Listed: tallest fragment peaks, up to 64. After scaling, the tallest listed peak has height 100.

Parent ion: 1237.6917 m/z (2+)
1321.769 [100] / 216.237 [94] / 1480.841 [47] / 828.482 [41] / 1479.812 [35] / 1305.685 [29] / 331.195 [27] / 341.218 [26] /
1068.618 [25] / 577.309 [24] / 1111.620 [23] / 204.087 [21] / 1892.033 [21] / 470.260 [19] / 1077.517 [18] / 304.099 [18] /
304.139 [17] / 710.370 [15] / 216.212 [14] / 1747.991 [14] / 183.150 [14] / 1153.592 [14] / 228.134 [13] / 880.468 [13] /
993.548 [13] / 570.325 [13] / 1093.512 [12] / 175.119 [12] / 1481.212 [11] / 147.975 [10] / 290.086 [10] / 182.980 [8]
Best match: NLLEISGPETVPLPSVPSISLPSK
Reliability: 0.90
Not ruled out: none
Modifications: none
Calculated monoisotopic mass: 2473.3680 Da
Precursor mass error: +0.4 ppm
Cleavages seen: 9 of 23
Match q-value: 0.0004
Source protein: CHMP4B protein (CHMP4B, Q08E32)
Location: 179-202
Assignments: y3 +PSK 331.195; y8 828.482; y11 +PSV 1111.620; y13 +PL 1321.769; y17 1747.991; y19 +SG 1892.033; b2 +NL 228.134; b3 +L 341.218; b4 +E 470.260; b11 1153.592; b7-NH3 710.370

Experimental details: Sample species: Bos taurus. The study asks how an enhanced plane of nutrition in early life affects the anterior pituitary proteome of heifer calves. Calves were fed a high or moderate plane of nutrition from 3 to 21 weeks of age. Anterior pituitary tissue was then harvested for label-free proteomics. Frozen pituitary tissue was bead-homogenised and the protein extracted, then digested with the PreOmics iST kit. Label-free LC-MS/MS used an M-Class UPLC coupled to a Q Exactive HF-X in random order. Proteins were quantified with MaxQuant. Proteins were proteolysed with trypsin. Fragment ions were generated by HCD.